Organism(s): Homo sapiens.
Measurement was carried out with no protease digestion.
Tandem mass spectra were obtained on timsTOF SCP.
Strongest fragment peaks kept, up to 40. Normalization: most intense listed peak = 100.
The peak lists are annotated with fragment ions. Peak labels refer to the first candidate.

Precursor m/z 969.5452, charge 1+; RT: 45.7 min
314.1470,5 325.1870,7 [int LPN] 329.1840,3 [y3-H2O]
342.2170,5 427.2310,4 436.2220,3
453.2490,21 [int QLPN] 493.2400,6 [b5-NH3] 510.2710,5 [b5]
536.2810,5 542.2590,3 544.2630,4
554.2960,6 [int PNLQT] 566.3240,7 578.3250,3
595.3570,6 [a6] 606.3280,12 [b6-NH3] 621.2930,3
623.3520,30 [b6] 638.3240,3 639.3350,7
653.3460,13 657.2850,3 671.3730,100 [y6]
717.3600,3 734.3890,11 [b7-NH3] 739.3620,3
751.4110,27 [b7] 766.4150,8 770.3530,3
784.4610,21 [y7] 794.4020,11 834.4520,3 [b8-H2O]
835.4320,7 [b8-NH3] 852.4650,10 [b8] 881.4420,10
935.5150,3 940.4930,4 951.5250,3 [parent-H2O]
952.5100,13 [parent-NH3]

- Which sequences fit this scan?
  - GQLPNLQTV: 99%
Likely co-fragmented peptide: SLLDDLHSA [z=1] - y3 314.1470, y4 427.2310, y5 542.2590, b5 544.2630, y6 657.2850, b7 794.4020, b8 881.4420